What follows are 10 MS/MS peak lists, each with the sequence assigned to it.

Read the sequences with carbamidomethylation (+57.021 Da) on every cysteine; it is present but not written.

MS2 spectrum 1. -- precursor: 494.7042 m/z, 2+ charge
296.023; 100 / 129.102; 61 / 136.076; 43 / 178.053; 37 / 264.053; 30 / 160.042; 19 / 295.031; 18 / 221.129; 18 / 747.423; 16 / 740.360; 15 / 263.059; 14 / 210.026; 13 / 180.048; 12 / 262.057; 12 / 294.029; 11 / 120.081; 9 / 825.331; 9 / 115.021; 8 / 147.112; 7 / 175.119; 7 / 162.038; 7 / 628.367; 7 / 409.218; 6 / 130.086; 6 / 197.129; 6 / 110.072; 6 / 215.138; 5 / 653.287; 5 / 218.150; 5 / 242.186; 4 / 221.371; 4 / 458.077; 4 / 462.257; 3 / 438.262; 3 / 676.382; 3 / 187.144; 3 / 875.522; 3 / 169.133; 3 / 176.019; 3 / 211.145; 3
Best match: YGDEDFSR
Estimated probability: 0.90
Error: +0.5 ppm
Explained intensity: 14%
Neutral mass: 987.394 Da
Order taken from the database: G2-D3, E4-D5, F6-S7
Labelled peaks: 175.119: y1, 409.218: y3, 653.287: y5, 825.331: y7, 120.081: Imm-F, 136.076: Imm-Y

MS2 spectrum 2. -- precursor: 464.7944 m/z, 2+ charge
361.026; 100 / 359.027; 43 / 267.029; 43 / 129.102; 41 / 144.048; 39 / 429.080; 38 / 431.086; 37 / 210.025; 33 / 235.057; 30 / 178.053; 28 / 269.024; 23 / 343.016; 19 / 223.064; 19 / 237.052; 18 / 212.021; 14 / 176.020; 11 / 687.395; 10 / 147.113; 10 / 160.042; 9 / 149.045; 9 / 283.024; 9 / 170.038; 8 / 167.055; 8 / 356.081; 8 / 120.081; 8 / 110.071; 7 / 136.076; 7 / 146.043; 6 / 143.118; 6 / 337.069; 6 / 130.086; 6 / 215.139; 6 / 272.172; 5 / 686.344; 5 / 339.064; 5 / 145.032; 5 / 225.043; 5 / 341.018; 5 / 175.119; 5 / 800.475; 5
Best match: KLVAELQK
Estimated probability: 0.90
Error: -1.2 ppm
Explained intensity: 10%
Neutral mass: 927.574 Da
Order taken from the database: V3-Q7
Labelled peaks: 147.113: y1, 687.395: y6, 800.475: y7, 129.102: y1-H2O, 130.086: y1-NH3

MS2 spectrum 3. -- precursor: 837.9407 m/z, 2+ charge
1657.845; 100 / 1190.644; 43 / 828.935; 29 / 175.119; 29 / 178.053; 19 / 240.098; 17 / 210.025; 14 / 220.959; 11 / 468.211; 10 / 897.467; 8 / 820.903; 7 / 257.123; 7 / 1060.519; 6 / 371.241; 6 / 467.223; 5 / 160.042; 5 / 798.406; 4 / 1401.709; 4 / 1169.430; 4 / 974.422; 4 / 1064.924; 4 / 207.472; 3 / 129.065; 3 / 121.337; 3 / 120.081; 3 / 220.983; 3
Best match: QQLDLYVCQRPVR
Estimated probability: 0.90
Error: -0.2 ppm
Explained intensity: 48%
Neutral mass: 1673.867 Da
Order taken from the database: L3-D4, L5-R10
Labelled peaks: 175.119: y1, 371.241: y3, 1190.644: y9, 257.123: b2, 1401.709: b11, 798.406: y6-NH3, 897.467: y7-NH3, 1060.519: y8-NH3, 240.098: b2-NH3, 467.223: b4-H2O, 468.211: b4-NH3, 828.935: p-H2O²⁺

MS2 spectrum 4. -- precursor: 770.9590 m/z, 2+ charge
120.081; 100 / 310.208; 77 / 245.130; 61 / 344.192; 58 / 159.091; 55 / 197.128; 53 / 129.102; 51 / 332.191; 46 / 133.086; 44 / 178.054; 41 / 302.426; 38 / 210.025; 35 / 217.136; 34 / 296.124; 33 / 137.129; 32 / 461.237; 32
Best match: FPVIILINGIEGAGK
Estimated probability: 0.90
Error: +0.6 ppm
Explained intensity: 55%
Neutral mass: 1539.903 Da
Order taken from the database: F1-P2, I4-I10, G12-K15
Labelled peaks: 332.191: y4, 461.237: y5, 245.130: b2, 344.192: b3, 129.102: y1-H2O, 217.136: a2, 197.128: internal-PV, 120.081: Imm-F

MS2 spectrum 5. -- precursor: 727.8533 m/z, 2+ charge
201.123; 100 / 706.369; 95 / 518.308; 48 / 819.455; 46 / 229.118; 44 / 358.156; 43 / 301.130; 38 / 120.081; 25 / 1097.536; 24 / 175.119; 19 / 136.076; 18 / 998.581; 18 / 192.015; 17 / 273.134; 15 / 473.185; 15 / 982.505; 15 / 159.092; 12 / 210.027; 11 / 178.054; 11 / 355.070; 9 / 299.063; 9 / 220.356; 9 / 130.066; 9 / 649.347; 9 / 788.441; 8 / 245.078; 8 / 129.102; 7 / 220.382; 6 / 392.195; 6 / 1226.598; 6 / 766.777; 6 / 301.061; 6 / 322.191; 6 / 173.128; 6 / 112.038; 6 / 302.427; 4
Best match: DLEDYLGMPVFR
Estimated probability: 0.99
Error: +0.6 ppm
Explained intensity: 71%
Neutral mass: 1453.692 Da
Order taken from the database: D1-L2, P9-V10
Labelled peaks: 175.119: y1, 322.191: y2, 518.308: y4, 649.347: y5, 706.369: y6, 819.455: y7, 982.505: y8, 1097.536: y9, 1226.598: y10, 229.118: b2, 358.156: b3, 473.185: b4, 201.123: a2, 245.078: internal-ED, 120.081: Imm-F, 136.076: Imm-Y

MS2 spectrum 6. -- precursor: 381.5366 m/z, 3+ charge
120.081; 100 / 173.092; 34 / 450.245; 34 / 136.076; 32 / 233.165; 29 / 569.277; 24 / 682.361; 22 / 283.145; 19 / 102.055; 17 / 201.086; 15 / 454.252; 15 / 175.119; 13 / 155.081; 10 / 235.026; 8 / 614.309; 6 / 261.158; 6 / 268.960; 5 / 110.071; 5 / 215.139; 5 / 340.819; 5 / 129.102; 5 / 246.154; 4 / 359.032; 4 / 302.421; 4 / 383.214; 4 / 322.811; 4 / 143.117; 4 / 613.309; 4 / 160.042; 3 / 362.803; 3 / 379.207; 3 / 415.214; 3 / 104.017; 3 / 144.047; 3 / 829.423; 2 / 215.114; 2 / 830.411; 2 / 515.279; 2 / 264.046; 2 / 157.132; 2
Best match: AELFLDAHAR
Estimated probability: 0.99
Error: -0.0 ppm
Explained intensity: 63%
Neutral mass: 1141.588 Da
Order taken from the database: A1-E2
Labelled peaks: 175.119: y1, 246.154: y2, 383.214: y3, 454.252: y4, 569.277: y5, 682.361: y6, 829.423: y7, 415.214: y7²⁺, 201.086: b2, 173.092: a2, 233.165: internal-LF-CO, 261.158: internal-LF, 102.055: Imm-E, 110.071: Imm-H, 120.081: Imm-F

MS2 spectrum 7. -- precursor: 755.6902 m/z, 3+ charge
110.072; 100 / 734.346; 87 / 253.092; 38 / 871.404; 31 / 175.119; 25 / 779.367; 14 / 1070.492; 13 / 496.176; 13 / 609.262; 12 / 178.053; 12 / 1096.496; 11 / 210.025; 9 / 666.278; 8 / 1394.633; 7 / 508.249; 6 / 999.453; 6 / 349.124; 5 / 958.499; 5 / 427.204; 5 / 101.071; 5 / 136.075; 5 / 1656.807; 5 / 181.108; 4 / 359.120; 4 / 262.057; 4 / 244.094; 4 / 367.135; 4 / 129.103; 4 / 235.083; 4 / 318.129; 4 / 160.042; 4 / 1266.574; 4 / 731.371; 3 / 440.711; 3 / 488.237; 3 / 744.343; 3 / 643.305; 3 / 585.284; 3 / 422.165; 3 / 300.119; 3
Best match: HDNELGLTTDVAQHPEFADR
Estimated probability: 0.99
Error: +1.3 ppm
Explained intensity: 87%
Neutral mass: 2264.049 Da
Order taken from the database: H1-D2, T9-D10, P15-E16, F17-D19
Labelled peaks: 175.119: y1, 508.249: y4, 734.346: y6, 871.404: y7, 999.453: y8, 1070.492: y9, 585.284: y10²⁺, 1656.807: y15, 253.092: b2, 367.135: b3, 496.176: b4, 609.262: b5, 666.278: b6, 779.367: b7, 440.711: b8²⁺, 1096.496: b10, 1266.574: b12, 1394.633: b13, 427.204: y7-H2O²⁺, 235.083: b2-H2O, 349.124: b3-H2O, 244.094: internal-NE, 300.119: internal-TTD-H2O, 318.129: internal-TTD, 359.120: internal-DNE, 101.071: Imm-Q, 110.072: Imm-H

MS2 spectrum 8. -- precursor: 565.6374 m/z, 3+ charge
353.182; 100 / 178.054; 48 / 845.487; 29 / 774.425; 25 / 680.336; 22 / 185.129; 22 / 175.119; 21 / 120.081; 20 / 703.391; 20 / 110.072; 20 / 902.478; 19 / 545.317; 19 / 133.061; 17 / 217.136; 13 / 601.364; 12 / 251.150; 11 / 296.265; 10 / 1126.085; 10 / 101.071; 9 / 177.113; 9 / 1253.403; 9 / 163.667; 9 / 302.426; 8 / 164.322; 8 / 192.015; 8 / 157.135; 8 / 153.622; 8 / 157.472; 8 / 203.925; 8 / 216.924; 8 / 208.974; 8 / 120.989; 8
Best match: HLLSNDLGAASALAWR
Estimated probability: 0.90
Error: +0.2 ppm
Explained intensity: 28%
Neutral mass: 1693.890 Da
Order taken from the database: H1-L2, L3-D6, G8-A9, S11-A12, L13-W15
Labelled peaks: 175.119: y1, 545.317: y4, 703.391: y6, 774.425: y7, 902.478: y9, 251.150: b2, 680.336: b6, 110.072: Imm-H

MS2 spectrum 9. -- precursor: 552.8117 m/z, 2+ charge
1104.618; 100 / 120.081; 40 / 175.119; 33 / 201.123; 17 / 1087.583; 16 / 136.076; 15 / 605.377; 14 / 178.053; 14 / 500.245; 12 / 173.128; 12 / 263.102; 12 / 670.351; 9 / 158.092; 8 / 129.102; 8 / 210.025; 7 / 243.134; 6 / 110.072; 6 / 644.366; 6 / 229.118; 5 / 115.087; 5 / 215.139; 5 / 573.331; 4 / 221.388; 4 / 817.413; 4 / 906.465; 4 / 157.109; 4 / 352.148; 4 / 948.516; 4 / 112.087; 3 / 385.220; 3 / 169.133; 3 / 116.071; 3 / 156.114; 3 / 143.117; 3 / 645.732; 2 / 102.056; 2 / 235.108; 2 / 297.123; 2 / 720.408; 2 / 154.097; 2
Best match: RVEDVAFLR
Estimated probability: 0.99
Error: +0.1 ppm
Explained intensity: 58%
Neutral mass: 1103.609 Da
Order taken from the database: V2-E3, V5-A6
Labelled peaks: 175.119: y1, 605.377: y5, 720.408: y6, 948.516: y8, 385.220: b3, 500.245: b4, 670.351: b6, 817.413: b7, 157.109: y1-H2O, 158.092: y1-NH3, 1104.618: p, 102.056: Imm-E, 112.087: Imm-R-NH3, 120.081: Imm-F

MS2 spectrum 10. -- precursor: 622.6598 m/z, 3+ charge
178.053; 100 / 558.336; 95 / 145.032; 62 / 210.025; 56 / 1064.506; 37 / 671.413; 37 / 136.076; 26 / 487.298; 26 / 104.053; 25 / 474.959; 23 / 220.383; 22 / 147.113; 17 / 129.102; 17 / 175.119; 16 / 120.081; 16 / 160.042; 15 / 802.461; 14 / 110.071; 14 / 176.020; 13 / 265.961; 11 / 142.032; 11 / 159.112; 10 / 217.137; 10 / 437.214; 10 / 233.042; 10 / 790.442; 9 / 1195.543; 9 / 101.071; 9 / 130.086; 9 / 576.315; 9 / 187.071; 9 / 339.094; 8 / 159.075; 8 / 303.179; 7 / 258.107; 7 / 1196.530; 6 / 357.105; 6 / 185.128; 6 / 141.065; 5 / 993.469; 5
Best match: ADAAGAHLAGTGAMIAALQR
Estimated probability: 0.90
Error: -0.1 ppm
Explained intensity: 39%
Neutral mass: 1864.958 Da
Order taken from the database: A1-D2, A4-G12, A17-L18
Labelled peaks: 175.119: y1, 303.179: y2, 487.298: y4, 558.336: y5, 671.413: y6, 802.461: y7, 187.071: b2, 258.107: b3, 993.469: b12, 1064.506: b13, 1195.543: b14, 159.075: a2, 101.071: Imm-Q, 104.053: Imm-M, 110.071: Imm-H

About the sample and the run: The peptides come from proteins digested with trypsin. The instrument in this experiment was Orbitrap Fusion. The software merged each recognised isotope cluster into one peak at charge 1.